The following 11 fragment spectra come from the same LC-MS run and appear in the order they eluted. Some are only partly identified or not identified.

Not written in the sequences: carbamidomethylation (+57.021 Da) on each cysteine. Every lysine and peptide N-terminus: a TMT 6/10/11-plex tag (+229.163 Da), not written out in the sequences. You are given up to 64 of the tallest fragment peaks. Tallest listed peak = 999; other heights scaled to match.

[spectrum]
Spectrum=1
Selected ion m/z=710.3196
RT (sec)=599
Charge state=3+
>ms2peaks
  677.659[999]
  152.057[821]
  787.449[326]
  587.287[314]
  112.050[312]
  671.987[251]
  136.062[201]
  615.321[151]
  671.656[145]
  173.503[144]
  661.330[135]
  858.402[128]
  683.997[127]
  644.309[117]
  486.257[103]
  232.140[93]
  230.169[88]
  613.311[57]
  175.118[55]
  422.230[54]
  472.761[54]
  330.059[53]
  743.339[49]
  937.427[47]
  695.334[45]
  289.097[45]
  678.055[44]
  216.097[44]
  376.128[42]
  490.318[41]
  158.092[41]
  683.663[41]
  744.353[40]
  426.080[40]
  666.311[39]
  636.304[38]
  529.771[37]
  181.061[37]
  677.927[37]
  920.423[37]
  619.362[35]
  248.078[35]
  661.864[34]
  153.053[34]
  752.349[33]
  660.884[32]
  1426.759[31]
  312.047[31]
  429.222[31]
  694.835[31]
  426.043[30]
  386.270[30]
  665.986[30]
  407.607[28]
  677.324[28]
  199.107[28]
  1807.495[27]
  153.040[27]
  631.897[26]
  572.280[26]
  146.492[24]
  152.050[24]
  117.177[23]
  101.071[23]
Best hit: RPSGSEQSDNESVQS[+79.9663]GR
Reliability: fair, 75%
Could also be: RPSGSEQSDNES[+79.9663]VQSGR, speculative, 20%
The fragments leave the site open.
Measured neutral mass: 2127.937 Da
Peak labels, assuming the first: 101.07 Imm-Q, 158.09 y1-NH3, 175.12 y1, 230.17 intact tag, 232.14 y2, 386.27 b1, 422.23 b6++, 429.22 y4-H3PO4, 486.26 b7++, 529.77 b8++, 587.29 b9++, 615.32 y6-H3PO4, 644.31 b10++, 677.66 p-H3PO4+++, 743.34 b12-H2O++, 744.35 y7-H3PO4, 752.35 b12++, 858.40 y8-H3PO4

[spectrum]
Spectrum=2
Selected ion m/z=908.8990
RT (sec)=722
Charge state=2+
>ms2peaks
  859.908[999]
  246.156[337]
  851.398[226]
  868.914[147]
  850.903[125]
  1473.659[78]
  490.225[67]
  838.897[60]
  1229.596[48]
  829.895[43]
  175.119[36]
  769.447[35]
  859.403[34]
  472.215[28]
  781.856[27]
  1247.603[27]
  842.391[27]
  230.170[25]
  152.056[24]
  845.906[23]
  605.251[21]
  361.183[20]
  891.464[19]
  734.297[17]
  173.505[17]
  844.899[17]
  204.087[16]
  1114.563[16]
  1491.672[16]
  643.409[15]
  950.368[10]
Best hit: ASVRGS[+79.9663]SEEDEDAR
Reliability: good, 95%
Theoretical neutral mass: 1815.7839 Da
Measured neutral mass: 1815.783 Da
Residues whose order the peaks leave open: A1-R4, G5-S6, S7-E8
Peak labels: 175.12 y1, 230.17 intact tag, 246.16 y2, 361.18 y3, 472.22 y4-H2O, 490.23 y4, 605.25 y5, 643.41 b4, 734.30 y6, 769.45 b6-H3PO4, 859.91 p-H3PO4++, 950.37 y8, 1114.56 b9-H3PO4, 1229.60 b10-H3PO4, 1473.66 b12-H3PO4

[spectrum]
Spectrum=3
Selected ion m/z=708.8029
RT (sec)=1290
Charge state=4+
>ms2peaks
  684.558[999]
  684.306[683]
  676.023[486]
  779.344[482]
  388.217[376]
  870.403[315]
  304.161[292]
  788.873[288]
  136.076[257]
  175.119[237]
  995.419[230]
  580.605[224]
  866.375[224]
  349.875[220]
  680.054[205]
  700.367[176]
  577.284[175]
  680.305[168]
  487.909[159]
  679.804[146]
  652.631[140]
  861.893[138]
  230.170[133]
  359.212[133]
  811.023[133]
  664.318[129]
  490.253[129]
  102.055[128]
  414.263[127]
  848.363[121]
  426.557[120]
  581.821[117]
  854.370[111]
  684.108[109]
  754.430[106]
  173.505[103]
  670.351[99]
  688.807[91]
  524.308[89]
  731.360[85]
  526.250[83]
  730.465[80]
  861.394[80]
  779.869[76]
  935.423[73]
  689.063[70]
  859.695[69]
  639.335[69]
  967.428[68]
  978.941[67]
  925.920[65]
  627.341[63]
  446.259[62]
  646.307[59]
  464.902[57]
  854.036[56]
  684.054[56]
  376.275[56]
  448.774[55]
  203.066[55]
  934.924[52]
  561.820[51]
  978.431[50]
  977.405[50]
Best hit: EMSSDSEYDS[+79.9663]DDDRTKEER
Reliability: firm, 99%
Theoretical neutral mass: 2831.1846 Da
Measured neutral mass: 2831.182 Da
Residues whose order the peaks leave open: Y8-S10, T15-E17
Peak labels: 102.06 Imm-E, 136.08 Imm-Y, 175.12 y1, 203.07 SD internal, 230.17 intact tag, 304.16 y2, 349.88 y6+++, 359.21 b1, 388.22 y7+++, 426.56 y8+++, 446.26 y5++, 464.90 y9+++, 490.25 b2, 524.31 y6++, 577.28 b3, 581.82 y7++, 639.34 y8++, 646.31 b4-H2O, 664.32 b4, 684.31 p-H3PO4++++, 684.56 p-H3PO4++++ M+1, 731.36 y10-H3PO4++, 779.34 b5, 788.87 y11-H3PO4++, 848.36 b6-H2O, 866.38 b6, 870.40 y12-H3PO4++, 934.92 y13-H3PO4++, 935.42 y13-H3PO4++ M+1, 967.43 a7, 977.41 b7-H2O, 995.42 b7

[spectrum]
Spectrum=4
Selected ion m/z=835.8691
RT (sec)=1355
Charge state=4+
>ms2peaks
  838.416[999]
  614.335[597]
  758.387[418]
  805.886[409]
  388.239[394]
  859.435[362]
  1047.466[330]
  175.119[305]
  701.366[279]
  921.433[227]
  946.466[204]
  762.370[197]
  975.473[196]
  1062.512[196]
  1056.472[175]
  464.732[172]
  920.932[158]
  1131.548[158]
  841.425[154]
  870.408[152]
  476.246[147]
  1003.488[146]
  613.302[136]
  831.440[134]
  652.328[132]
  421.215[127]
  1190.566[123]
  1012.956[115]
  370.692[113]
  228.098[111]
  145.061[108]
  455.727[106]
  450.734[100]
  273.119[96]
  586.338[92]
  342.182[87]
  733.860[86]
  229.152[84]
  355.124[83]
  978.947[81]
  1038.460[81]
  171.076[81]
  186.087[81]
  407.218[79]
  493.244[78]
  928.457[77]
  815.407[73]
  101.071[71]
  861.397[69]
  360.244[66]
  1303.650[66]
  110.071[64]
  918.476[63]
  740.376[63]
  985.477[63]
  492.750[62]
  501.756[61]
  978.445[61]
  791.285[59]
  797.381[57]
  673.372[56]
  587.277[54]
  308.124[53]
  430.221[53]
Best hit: GTPESGTSGQSS[+79.9663]DTESGYLQSHPQHSVDR
Reliability: good, 90%
Could also be: GTPESGTSGQS[+79.9663]SDTESGYLQSHPQHSVDR, speculative, 10%
The fragments leave the site open.
Theoretical neutral mass: 3339.4480 Da
Measured neutral mass: 3339.447 Da
Residues whose order the peaks leave open: G1-T2, P3-E4, S11-S12, P23-Q24, S26-D28
Peak labels, assuming the first: 101.07 Imm-Q, 110.07 Imm-H, 145.06 SG internal, 175.12 y1, 186.09 GQ internal, 273.12 y2-NH3, 308.12 SGY internal, 360.24 a2, 388.24 b2, 476.25 y4, 586.34 a4, 587.28 y10-NH3++, 613.30 y5, 614.34 b4, 652.33 y11++, 673.37 a5, 701.37 b5, 733.86 y12++, 740.38 b6-H2O, 758.39 b6, 762.37 y13++, 797.38 y14-NH3++, 805.89 y14++, 831.44 a7, 838.42 y7, 841.43 b7-H2O, 859.44 b7, 861.40 y15-H2O++, 870.41 y15++, 918.48 a8, 920.93 y16++, 921.43 y16++ M+1, 928.46 b8-H2O, 946.47 b8, 975.47 y8, 978.45 y17++, 978.95 y17++ M+1, 985.48 b9-H2O, 1003.49 b9, 1012.96 y18-H3PO4++, 1056.47 y19-H3PO4++, 1062.51 y9, 1131.55 b10, 1190.57 y10, 1303.65 y11

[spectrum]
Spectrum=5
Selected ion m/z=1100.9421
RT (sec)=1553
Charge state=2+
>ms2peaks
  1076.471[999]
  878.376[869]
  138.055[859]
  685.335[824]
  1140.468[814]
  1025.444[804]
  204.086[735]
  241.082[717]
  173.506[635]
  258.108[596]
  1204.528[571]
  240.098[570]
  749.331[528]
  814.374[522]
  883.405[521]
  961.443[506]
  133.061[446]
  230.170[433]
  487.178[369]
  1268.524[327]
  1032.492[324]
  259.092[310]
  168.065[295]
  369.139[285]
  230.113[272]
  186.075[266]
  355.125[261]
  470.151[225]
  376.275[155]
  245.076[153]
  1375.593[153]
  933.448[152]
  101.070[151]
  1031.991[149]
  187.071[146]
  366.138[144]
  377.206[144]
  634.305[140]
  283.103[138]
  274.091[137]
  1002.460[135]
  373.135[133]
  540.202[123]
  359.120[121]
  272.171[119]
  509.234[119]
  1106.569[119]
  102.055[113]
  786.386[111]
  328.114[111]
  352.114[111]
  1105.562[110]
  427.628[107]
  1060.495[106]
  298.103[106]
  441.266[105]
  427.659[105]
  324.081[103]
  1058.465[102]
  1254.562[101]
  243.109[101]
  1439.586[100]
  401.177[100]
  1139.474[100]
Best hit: no confident match
Measured neutral mass: 2199.870 Da

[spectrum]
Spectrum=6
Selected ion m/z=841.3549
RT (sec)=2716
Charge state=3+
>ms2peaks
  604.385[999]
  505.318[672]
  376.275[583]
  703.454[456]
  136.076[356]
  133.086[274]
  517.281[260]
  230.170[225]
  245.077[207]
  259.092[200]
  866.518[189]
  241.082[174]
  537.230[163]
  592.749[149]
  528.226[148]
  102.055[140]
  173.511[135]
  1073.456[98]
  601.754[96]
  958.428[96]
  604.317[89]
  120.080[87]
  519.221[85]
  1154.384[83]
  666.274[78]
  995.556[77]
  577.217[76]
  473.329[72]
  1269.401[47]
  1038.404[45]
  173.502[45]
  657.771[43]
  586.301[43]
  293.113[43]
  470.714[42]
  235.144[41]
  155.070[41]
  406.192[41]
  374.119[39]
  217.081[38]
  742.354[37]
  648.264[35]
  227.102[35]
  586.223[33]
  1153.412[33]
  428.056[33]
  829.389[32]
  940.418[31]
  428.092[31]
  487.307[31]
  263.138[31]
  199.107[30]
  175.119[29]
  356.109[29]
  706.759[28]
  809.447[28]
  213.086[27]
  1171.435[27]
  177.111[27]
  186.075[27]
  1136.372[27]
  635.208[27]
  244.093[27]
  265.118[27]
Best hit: TADSS[+79.9663]S[+79.9663]SEDEEEYVVEK
Reliability: tentative, 60%
Could also be: TADSS[+79.9663]SS[+79.9663]EDEEEYVVEK, speculative, 15%; TADSSS[+79.9663]S[+79.9663]EDEEEYVVEK, speculative, 10%; TADS[+79.9663]SS[+79.9663]SEDEEEYVVEK, speculative, 5%
The fragments leave the site open.
Measured neutral mass: 2521.043 Da
Peak labels, assuming the first: 102.06 Imm-E, 136.08 Imm-Y, 217.08 SE internal, 230.17 intact tag, 235.14 YV-CO internal, 241.08 EE-H2O internal, 245.08 ED internal, 259.09 EE internal, 263.14 YV internal, 265.12 EY-CO internal, 293.11 EY internal, 356.11 EDE-H2O internal, 374.12 EDE internal, 376.28 y1, 487.31 y2-H2O, 505.32 y2, 517.28 b3, 586.30 b4-H2O, 604.32 b4, 604.39 y3, 703.45 y4, 866.52 y5, 995.56 y6, 1136.37 b8-H2O, 1154.38 b8, 1171.44 b9-H3PO4, 1269.40 b9

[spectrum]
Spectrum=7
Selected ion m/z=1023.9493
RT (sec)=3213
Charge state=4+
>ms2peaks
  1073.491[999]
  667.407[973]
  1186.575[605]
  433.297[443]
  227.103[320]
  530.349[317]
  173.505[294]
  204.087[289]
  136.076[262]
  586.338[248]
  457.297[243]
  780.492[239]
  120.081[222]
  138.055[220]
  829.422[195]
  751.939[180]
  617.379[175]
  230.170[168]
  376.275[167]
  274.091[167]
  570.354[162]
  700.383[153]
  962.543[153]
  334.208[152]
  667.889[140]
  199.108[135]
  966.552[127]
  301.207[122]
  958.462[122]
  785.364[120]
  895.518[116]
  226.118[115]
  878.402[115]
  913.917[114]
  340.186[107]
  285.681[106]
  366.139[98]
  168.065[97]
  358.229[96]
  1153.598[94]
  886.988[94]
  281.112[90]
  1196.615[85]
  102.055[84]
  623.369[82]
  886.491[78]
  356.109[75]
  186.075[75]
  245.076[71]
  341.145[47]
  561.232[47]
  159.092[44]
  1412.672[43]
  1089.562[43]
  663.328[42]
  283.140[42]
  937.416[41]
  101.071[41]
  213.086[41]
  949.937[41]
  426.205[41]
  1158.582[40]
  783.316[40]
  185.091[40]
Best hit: GAVENEEDLPELS[+79.9663]DSGDEAAWEDEDDADLPHGK
Reliability: tentative, 50%
Could also be: GAVENEEDLPELSDS[+79.9663]GDEAAWEDEDDADLPHGK, tentative, 45%
The fragments leave the site open.
Measured neutral mass: 4091.768 Da
Peak labels, assuming the first: 102.06 Imm-E, 159.09 Imm-W, 199.11 PE-CO internal, 227.10 PE internal, 230.17 intact tag, 245.08 ED internal, 285.68 y3++, 334.21 y4++, 340.19 LPE internal, 358.23 b2, 376.28 y1, 433.30 y2, 457.30 b3, 570.35 y3, 586.34 b4, 663.33 y10++, 667.41 y4, 700.38 b5, 780.49 y5, 785.36 y12++, 829.42 b6, 878.40 y13++, 895.52 y6, 913.92 y14++, 958.46 b7, 966.55 y7, 1073.49 b8, 1158.58 a9, 1186.58 b9, 1196.62 y9, 1412.67 b11

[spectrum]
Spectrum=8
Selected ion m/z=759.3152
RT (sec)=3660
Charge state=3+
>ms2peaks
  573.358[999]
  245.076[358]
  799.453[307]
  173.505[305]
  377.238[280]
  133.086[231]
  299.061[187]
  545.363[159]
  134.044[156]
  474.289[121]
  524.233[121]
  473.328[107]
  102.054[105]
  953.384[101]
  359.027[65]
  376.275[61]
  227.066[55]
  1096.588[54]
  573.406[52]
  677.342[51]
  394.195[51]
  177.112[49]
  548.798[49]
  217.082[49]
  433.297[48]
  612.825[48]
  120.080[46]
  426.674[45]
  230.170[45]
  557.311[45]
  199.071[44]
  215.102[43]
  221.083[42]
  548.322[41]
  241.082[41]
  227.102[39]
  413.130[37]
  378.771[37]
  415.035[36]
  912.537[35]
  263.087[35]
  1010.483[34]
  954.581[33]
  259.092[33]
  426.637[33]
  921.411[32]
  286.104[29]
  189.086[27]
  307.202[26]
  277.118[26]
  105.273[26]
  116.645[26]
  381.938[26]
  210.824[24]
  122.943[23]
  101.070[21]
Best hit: FPVPELS[+79.9663]DQEGDSSSEED
Reliability: good, 90%
Theoretical neutral mass: 2274.9256 Da
Measured neutral mass: 2274.924 Da
Residues whose order the peaks leave open: P4-E5, S7-E16
Peak labels: 101.07 Imm-Q, 102.05 Imm-E, 120.08 Imm-F, 134.04 y1, 189.09 SE-CO internal, 199.07 SE-H2O internal, 217.08 SE internal, 227.10 PE internal, 230.17 intact tag, 241.08 EE-H2O internal, 245.08 y2-H2O, 259.09 EE internal, 263.09 y2, 377.24 b1, 474.29 b2, 545.36 a3, 573.36 b3, 799.45 b5, 912.54 b6, 1096.59 b8-H3PO4

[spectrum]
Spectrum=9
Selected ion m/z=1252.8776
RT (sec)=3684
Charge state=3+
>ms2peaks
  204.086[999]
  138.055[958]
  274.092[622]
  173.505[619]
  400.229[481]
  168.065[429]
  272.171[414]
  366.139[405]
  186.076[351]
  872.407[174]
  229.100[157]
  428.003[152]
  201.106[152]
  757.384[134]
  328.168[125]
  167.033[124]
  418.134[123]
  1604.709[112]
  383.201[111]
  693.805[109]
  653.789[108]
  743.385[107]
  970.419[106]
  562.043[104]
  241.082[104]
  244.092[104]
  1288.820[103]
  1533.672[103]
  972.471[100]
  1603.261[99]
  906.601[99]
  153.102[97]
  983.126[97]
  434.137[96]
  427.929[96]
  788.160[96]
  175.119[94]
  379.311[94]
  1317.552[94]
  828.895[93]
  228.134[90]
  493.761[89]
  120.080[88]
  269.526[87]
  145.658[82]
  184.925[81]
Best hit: AAQQDS[+79.9663]DSDGEALGGNPMVAGFQDDVDLEDQPR
Reliability: fair, 70%
Could also be: AAQQDSDS[+79.9663]DGEALGGNPMVAGFQDDVDLEDQPR, speculative, 20%
The fragments leave the site open.
Measured neutral mass: 3755.611 Da
Peak labels, assuming the first: 120.08 Imm-F, 175.12 y1, 272.17 y2, 383.20 y3-NH3, 400.23 y3, 743.39 b5, 757.38 y6, 872.41 y7, 1533.67 y13, 1604.71 y14

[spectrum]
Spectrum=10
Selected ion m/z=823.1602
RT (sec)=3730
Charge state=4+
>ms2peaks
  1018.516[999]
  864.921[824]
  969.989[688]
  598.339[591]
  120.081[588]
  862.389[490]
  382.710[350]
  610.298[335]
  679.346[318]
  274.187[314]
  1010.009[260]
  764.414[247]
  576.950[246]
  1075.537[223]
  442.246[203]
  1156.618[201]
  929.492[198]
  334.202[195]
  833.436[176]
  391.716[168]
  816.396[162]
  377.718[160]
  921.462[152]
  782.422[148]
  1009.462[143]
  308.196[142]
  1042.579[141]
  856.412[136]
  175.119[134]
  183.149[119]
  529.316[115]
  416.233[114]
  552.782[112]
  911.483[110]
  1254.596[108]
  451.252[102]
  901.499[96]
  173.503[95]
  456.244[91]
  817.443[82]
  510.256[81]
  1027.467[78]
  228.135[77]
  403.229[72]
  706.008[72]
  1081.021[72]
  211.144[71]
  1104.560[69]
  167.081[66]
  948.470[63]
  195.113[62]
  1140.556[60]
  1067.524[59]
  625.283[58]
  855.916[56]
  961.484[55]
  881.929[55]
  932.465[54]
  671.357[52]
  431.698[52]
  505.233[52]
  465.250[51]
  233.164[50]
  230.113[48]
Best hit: GELS[+79.9663]PSFLNPPLPPSIDDRDLSTEEVR
Reliability: firm, 99%
Theoretical neutral mass: 3288.6118 Da
Measured neutral mass: 3288.612 Da
Residues whose order the peaks leave open: G1-E2, S4-F7, P14-D17, L21-E24
Peak labels: 120.08 Imm-F, 175.12 y1, 183.15 PL-CO internal, 195.11 PP internal, 211.14 PL internal, 228.14 LN internal, 274.19 y2, 308.20 PPL internal, 403.23 y3, 416.23 b2, 510.26 PPSID internal, 529.32 b3, 552.78 y9++, 576.95 y15+++, 598.34 b4-H3PO4, 610.30 y10++, 625.28 PPSIDD internal, 679.35 y18+++, 782.42 b6-H3PO4, 816.40 y14++, 833.44 y7, 855.92 y15-H2O++, 856.41 y15-NH3++, 862.39 b6-H2O, 864.92 y15++, 921.46 y16++, 929.49 b7-H3PO4, 948.47 y8, 961.48 y17-NH3++, 969.99 y17++, 1009.46 b7-H2O, 1010.01 y18-NH3++, 1018.52 y18++, 1027.47 b7, 1042.58 b8-H3PO4, 1075.54 y19++, 1104.56 y9, 1140.56 b8, 1156.62 b9-H3PO4, 1254.60 b9

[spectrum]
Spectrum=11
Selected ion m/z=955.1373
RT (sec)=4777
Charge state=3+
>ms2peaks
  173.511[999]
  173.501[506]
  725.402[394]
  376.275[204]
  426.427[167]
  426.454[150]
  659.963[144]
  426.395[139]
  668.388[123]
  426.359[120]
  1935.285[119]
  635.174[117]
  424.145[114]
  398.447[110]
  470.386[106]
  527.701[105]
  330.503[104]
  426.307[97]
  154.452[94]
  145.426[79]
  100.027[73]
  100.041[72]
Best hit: no reliable match
Measured neutral mass: 2862.390 Da

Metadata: The analysed material came from Homo sapiens. SDS lysis of frozen tumour tissue, pooling per subgroup, trypsin digestion, TMT 4-plex labelling, basic pH RP fractionation into 12 fractions, TiO2 phosphopeptide enrichment; nanoLC-MS/MS on Orbitrap Fusion/Velos, HCD, data-dependent. The sample: material: pituitary tumour tissue; clinical group: non-functioning pituitary tumour; extract: TiO2 phosphopeptide enrichment; tmt channels: non-invasive/non-recurrent (126), invasive (127, 129), recurrent (130); fraction: bRPLC fraction 11. Proteins were subjected to digestion with trypsin. Note that fragmentation was by HCD.